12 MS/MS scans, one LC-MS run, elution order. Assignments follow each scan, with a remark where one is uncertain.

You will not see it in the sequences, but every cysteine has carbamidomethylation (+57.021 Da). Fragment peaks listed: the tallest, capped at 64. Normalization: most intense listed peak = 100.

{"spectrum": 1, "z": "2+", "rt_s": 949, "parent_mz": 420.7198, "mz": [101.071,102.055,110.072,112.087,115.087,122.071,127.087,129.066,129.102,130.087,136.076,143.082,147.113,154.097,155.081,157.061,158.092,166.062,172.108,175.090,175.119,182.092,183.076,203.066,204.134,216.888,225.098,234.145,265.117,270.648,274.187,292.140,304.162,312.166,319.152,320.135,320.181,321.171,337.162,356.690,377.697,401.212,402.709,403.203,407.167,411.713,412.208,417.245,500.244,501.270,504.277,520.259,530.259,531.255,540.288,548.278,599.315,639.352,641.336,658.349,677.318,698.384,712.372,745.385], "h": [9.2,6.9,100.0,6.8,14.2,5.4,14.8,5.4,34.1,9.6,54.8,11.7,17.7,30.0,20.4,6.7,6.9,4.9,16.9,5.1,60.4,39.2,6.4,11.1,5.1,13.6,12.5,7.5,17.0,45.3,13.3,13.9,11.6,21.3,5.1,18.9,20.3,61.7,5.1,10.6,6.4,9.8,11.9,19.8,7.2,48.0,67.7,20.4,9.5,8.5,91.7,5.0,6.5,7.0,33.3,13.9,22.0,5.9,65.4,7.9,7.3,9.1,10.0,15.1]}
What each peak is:
ion	m/z
y1 +R	175.119
y2 +E	304.162
y3 +L	417.245
y4 +S	504.277
y5 +H	641.336
y5++	321.171
y6 +A	712.372
y6++	356.690
b3 +QAH	337.162
y1-NH3	158.092
y5-H2O++	312.166
b2-H2O	182.092
b2-NH3	183.076
b3-H2O	319.152
b3-NH3	320.135
b4-NH3	407.167
a1	101.071
a2	172.108
p-H2O++	411.713
p-NH3++	412.208
int(HS)	225.098
immonium E	102.055
immonium H	110.072
immonium R-NH3	112.087
Putative peptide: QAHSLER
P(correct): 0.99
Formula: C34H57N13O12
Explained intensity: 55%
Measured neutral mass: 839.425 Da

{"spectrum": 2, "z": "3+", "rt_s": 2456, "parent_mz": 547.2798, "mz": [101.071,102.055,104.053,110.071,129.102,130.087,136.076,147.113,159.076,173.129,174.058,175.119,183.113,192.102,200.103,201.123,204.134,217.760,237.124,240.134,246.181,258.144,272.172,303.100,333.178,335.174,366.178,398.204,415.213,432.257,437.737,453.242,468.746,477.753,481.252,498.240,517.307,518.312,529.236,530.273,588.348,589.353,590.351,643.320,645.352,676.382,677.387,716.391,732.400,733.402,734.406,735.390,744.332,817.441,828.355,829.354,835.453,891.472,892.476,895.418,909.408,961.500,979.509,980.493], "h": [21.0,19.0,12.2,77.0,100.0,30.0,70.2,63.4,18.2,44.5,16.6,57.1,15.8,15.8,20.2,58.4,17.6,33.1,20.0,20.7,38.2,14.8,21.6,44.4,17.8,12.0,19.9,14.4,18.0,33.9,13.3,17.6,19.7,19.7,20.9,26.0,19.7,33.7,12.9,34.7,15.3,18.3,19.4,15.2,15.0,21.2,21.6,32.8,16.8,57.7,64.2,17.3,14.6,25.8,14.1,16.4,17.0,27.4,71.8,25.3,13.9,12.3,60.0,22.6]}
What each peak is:
ion	m/z
y1 +K	147.113
y3 +GE	333.178
y6 +AQL	645.352
y7 +A	716.391
y8 +T	817.441
y9++ +H	477.753
b3 +IDH	366.178
b4 +Y	529.236
y1-H2O	129.102
y1-NH3	130.087
y2-H2O	258.144
y9-H2O++	468.746
a2	201.123
immonium Q	101.071
immonium E	102.055
immonium H	110.071
immonium Y	136.076
Putative peptide: IDHYRHTAAQLGEK as its M+1 isotope
P(correct): 0.90
Formula: C71H111N23O22
Explained intensity: 34%
Measured neutral mass: 1638.818 Da (M+1 peak)

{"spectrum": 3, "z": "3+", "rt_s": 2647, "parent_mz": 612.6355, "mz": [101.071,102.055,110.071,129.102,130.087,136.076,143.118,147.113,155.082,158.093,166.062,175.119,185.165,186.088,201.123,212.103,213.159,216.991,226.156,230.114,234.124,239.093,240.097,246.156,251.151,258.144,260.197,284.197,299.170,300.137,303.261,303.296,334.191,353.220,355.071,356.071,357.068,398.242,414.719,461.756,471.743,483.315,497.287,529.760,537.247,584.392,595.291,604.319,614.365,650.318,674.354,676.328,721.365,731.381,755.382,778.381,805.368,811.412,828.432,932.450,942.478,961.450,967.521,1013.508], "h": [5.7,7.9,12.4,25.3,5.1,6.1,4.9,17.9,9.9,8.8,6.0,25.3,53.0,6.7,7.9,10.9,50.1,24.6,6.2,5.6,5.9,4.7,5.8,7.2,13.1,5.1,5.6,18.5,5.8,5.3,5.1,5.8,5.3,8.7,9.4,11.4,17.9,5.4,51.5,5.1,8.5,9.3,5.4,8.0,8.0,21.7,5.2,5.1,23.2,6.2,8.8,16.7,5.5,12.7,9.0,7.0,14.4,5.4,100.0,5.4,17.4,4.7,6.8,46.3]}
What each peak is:
ion	m/z
y1 +K	147.113
y7	676.328
y8 +E	805.368
y10 +GV	961.450
y11++ +P	529.760
b5	537.247
b6 +L	650.318
b7 +A	721.365
b8 +G	778.381
b10 +PG	932.450
y1-H2O	129.102
y1-NH3	130.087
y2-NH3	258.144
b11-H2O	1013.508
immonium Q	101.071
immonium E	102.055
immonium H	110.071
Putative peptide: HPSSQLAGPGVEGGEGTQK
P(correct): 0.99
Formula: C76H122N24O29
Explained intensity: 23%
Measured neutral mass: 1834.885 Da

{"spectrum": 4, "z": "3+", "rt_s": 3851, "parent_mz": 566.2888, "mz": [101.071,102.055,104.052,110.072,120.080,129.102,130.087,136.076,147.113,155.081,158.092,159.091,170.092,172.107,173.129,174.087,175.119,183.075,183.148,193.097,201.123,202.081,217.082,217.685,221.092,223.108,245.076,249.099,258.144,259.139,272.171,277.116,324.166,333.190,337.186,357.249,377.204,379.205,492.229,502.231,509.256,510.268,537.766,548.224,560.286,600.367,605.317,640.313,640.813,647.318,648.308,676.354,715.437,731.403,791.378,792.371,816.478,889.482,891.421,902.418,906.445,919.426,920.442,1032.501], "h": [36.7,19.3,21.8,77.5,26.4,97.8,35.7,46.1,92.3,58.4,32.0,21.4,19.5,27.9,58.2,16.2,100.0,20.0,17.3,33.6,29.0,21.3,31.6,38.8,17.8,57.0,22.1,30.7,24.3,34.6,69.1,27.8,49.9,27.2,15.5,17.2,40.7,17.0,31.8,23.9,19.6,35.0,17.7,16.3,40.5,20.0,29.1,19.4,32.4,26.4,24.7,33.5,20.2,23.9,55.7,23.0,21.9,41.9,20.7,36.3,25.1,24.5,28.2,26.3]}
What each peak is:
ion	m/z
y1 +K	147.113
y3 +TE	377.204
y4 +D	492.229
y5 +I	605.317
y6 +A	676.354
y7 +N[+0.9840]	791.378
y8 +Q	919.426
y9 +I	1032.501
y1-H2O	129.102
y1-NH3	130.087
y2-H2O	258.144
y8-NH3	902.418
y11-H2O++	640.313
y11-NH3++	640.813
b2-NH3	183.075
b5-H2O	510.268
b6-H2O	647.318
b6-NH3	648.308
b6-H2O++	324.166
b10-H2O++	537.766
a1	101.071
a2	172.107
a3	259.139
p-H2O+++	560.286
int(SI-CO)	173.129
int(SI)	201.123
int(DT)	217.082
int(IQH)	379.205
immonium E	102.055
immonium H	110.072
Putative peptide: QASIQHIQN[+0.9840]AIDTEK
P(correct): 0.99
Formula: C71H117N21O27
Explained intensity: 52%
Measured neutral mass: 1695.845 Da

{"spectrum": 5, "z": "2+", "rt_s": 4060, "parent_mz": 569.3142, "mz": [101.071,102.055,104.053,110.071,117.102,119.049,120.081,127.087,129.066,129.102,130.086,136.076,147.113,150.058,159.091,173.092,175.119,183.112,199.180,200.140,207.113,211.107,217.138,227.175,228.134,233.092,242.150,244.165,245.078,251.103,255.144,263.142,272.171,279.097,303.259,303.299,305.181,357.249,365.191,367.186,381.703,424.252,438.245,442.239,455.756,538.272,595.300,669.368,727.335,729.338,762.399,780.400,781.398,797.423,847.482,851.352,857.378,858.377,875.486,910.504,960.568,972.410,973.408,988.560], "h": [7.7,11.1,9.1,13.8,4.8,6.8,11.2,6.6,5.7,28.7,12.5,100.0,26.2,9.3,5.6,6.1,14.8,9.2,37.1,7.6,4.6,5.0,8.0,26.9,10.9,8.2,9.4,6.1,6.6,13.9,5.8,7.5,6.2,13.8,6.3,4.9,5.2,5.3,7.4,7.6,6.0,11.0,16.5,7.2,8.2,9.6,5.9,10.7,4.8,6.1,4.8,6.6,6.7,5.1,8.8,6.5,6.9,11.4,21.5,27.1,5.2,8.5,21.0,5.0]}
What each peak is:
ion	m/z
y1 +M	150.058
y2 +I	263.142
y8++	455.756
b2 +VQ	228.134
b3 +H	365.191
b7	762.399
b7++	381.703
b8 +L	875.486
b8++	438.245
b9 +I	988.560
b2-NH3	211.107
a2	200.140
a9	960.568
immonium Q	101.071
immonium M	104.053
immonium H	110.071
Putative peptide: VQHRPSGLIM
P(correct): 0.98
Formula: C49H84N16O13S
Explained intensity: 20%
Measured neutral mass: 1136.614 Da

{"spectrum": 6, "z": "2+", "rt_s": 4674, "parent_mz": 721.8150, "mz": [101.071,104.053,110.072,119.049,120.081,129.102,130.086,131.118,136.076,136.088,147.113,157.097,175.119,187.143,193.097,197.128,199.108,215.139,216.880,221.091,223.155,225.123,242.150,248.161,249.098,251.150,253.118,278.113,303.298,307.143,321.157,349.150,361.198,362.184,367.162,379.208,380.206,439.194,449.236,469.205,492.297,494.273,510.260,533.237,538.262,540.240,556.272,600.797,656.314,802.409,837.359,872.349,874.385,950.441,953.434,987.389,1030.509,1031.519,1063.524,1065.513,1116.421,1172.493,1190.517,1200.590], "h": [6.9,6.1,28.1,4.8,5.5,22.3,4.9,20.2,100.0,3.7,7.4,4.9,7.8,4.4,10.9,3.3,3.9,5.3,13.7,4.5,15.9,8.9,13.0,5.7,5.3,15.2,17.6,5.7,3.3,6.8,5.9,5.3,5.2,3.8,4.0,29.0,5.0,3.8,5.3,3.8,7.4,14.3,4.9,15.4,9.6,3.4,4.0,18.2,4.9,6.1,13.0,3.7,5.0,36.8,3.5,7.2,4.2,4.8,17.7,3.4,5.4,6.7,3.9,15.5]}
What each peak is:
ion	m/z
y2 +YA	253.118
y4 +GG	367.162
b2 +GV	157.097
b10	874.385
b14	1190.517
y4-H2O	349.150
b6-H2O	469.205
b7-H2O	540.240
b14-H2O	1172.493
a2	129.102
int(GGY)	278.113
immonium Q	101.071
immonium M	104.053
immonium Y	136.076
Putative peptide: GVGSN[+0.9840]AATSQMAGGYA
P(correct): 0.40
Other candidates: GVGSNAATSQ[+0.9840]MAGGYA 0.20; something else 0.40
Localization is not certain.
Measured neutral mass: 1441.615 Da

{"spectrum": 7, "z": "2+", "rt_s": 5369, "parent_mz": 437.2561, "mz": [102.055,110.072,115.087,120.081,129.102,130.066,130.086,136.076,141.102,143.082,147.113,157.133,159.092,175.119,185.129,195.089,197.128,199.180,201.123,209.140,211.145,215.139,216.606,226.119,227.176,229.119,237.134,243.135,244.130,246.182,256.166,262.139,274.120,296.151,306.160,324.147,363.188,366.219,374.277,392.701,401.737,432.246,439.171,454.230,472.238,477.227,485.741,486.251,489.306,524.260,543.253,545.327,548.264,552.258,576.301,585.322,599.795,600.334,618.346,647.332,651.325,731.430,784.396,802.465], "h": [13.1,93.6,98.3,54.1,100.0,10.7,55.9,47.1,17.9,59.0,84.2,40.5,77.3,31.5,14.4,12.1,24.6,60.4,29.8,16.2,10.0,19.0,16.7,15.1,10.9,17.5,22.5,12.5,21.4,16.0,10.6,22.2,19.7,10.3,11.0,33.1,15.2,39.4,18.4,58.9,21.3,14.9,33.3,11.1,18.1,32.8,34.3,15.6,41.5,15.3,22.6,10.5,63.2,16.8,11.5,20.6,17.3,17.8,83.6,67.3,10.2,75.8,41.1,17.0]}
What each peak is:
ion	m/z
y1 +K	147.113
y2 +V	246.182
y3 +K	374.277
y4 +D	489.306
y5 +E	618.346
y6 +L	731.430
y6++	366.219
y7 +A	802.465
y7++	401.737
b2 +AA	143.082
b3 +L	256.166
y1-H2O	129.102
y1-NH3	130.086
y5-H2O	600.334
a2	115.087
int(EDKV)	472.238
immonium E	102.055
Putative peptide: AALEDKVK
P(correct): 0.99
Formula: C38H68N10O13
Explained intensity: 37%
Measured neutral mass: 872.498 Da

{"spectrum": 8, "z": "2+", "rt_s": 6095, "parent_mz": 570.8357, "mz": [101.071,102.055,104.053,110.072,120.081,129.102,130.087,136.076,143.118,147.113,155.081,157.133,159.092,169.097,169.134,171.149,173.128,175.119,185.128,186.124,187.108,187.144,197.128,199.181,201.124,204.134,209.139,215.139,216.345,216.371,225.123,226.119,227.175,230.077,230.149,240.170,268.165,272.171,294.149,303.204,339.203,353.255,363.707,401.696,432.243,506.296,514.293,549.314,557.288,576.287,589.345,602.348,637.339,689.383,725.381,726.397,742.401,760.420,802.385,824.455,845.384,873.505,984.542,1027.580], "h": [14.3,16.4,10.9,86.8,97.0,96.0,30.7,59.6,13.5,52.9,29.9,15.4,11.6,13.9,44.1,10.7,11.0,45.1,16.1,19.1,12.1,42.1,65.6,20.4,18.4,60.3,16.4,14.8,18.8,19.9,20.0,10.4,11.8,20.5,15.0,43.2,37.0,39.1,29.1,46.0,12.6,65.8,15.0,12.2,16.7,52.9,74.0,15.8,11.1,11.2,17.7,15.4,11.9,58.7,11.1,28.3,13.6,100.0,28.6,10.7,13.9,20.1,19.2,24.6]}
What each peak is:
ion	m/z
y1 +K	147.113
y2 +G	204.134
y3 +V	303.204
y4 +E	432.243
y6 +GL	602.348
y7 +S	689.383
y8 +A	760.420
y9 +L	873.505
y11 +AT[-18.0106]	1027.580
y11++	514.293
b2 +IA	185.128
b3 +T[-18.0106]	268.165
y1-H2O	129.102
y1-NH3	130.087
y2-H2O	186.124
y2-NH3	187.108
a2	157.133
a3	240.170
int(AT[-18.0106]LA)	339.203
immonium E	102.055
Putative peptide: IAT[-18.0106]LASGLEVGK
P(correct): 0.90
Formula: C51H89N13O16
Explained intensity: 40%
Measured neutral mass: 1139.657 Da

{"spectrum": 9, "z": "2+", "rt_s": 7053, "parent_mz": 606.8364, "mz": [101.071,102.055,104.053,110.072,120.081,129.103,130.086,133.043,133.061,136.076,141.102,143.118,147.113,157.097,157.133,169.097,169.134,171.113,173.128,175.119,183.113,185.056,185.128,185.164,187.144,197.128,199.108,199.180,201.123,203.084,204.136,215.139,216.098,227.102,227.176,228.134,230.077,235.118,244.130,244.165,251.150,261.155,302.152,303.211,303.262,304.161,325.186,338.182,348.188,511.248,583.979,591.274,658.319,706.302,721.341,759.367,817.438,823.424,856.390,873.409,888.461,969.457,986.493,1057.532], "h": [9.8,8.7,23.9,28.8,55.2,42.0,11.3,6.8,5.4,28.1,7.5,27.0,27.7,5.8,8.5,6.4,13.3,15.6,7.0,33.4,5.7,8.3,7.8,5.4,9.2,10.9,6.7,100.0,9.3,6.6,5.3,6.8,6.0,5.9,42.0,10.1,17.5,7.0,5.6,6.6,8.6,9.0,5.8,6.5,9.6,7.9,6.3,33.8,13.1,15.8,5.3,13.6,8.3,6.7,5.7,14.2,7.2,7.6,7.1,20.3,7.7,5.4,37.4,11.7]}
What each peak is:
ion	m/z
y1 +K	147.113
y2 +N	261.155
y3 +S	348.188
y4 +Y	511.248
y5 +F	658.319
y6 +T	759.367
y7 +N	873.409
y8 +I	986.493
b2 +LI	227.176
y1-H2O	129.103
y1-NH3	130.086
y2-NH3	244.130
y7-NH3	856.390
a2	199.180
int(NT)	216.098
int(IN)	228.134
immonium F	120.081
immonium Y	136.076
Putative peptide: LIINTFYSNK
P(correct): 0.99
Formula: C57H89N13O16
Explained intensity: 49%
Measured neutral mass: 1211.658 Da

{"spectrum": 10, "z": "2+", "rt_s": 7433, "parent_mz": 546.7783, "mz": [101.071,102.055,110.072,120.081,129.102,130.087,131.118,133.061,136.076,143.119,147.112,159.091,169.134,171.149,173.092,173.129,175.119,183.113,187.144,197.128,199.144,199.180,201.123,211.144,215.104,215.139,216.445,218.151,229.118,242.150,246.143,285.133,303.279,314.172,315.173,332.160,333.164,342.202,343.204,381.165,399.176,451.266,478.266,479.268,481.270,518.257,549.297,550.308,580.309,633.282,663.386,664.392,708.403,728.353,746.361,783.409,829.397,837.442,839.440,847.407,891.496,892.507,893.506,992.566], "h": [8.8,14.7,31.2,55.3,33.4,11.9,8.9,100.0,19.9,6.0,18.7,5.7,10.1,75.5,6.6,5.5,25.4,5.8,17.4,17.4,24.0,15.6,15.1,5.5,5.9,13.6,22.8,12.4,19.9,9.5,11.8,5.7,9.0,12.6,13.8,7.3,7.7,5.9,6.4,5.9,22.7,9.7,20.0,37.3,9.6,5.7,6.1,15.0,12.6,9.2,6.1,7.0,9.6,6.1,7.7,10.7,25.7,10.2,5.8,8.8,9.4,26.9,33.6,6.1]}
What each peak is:
ion	m/z
y1 +N	133.061
y2 +L	246.143
b3 +FNH	399.176
b5 +FS	633.282
b6 +L	746.361
b7 +T	847.407
y2-NH3	229.118
b3-H2O	381.165
b6-H2O	728.353
b7-H2O	829.397
immonium H	110.072
immonium F	120.081
Putative peptide: FNHFSLTLN
P(correct): 0.99
Formula: C51H73N13O14
Explained intensity: 30%
Measured neutral mass: 1091.542 Da

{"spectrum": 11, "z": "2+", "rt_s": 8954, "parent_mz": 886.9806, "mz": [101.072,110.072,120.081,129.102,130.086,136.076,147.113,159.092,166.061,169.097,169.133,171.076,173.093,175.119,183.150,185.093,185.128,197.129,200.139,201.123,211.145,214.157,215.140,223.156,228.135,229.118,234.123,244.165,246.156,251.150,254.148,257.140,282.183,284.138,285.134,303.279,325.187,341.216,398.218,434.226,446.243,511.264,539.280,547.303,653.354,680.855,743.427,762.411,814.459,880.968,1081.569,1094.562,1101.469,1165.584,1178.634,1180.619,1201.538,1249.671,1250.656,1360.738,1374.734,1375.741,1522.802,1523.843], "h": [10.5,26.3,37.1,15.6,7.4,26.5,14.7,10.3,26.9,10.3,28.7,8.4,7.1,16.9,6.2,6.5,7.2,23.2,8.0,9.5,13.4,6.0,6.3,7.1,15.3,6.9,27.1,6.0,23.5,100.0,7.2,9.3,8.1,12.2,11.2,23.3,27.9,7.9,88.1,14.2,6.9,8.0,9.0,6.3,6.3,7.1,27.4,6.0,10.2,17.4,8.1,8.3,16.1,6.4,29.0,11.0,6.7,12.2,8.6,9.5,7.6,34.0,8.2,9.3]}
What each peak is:
ion	m/z
y1 +K	147.113
y4 +SAE	434.226
y5 +I	547.303
y7 +PV	743.427
y8 +A	814.459
y13	1375.741
y14 +F	1522.802
b2 +IH	251.150
b3 +F	398.218
b4 +P[+15.9949]	511.264
y1-H2O	129.102
y1-NH3	130.086
a2	223.156
int(AP)	169.097
int(PV-CO)	169.133
int(AT)	173.093
int(LA)	185.128
int(PV)	197.129
int(IS)	201.123
int(HF-CO)	257.140
int(HF)	285.134
immonium H	110.072
immonium F	120.081
immonium Y	136.076
Putative peptide: IHFP[+15.9949]LATYAPVISAEK
P(correct): 0.70
Other candidates: something else 0.30
Measured neutral mass: 1771.947 Da

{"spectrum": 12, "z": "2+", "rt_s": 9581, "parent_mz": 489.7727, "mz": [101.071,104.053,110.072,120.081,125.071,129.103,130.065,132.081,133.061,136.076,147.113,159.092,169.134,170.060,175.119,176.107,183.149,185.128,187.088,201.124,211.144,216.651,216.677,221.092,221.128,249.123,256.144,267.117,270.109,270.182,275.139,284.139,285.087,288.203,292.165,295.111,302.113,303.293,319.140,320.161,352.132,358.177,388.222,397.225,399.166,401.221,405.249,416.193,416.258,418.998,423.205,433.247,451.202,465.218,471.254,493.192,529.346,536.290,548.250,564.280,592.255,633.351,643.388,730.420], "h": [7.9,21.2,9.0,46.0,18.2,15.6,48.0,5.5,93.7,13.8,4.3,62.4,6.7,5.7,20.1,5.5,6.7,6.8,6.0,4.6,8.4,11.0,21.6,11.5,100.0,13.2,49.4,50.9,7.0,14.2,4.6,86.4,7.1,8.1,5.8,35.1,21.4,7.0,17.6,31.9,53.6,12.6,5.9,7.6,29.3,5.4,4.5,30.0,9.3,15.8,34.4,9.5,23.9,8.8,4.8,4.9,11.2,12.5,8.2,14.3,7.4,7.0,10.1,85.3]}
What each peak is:
ion	m/z
y1 +R	175.119
y2 +I	288.203
y3 +Q	416.258
y4 +L	529.346
y5 +N	643.388
y6 +S	730.420
b2 +TF	249.123
a2	221.128
immonium Q	101.071
immonium F	120.081
Putative peptide: TFSNLQIR
P(correct): 0.90
Formula: C43H71N13O13
Explained intensity: 23%
Measured neutral mass: 977.531 Da

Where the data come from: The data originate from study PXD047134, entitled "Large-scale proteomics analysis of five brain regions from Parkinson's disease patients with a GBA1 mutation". The sample was taken from Homo sapiens. Recorded for this sample: material: brain tissue; clinical group: control. Digestion protease: trypsin. The instrument in this experiment was Q Exactive HF; ions were fragmented by HCD.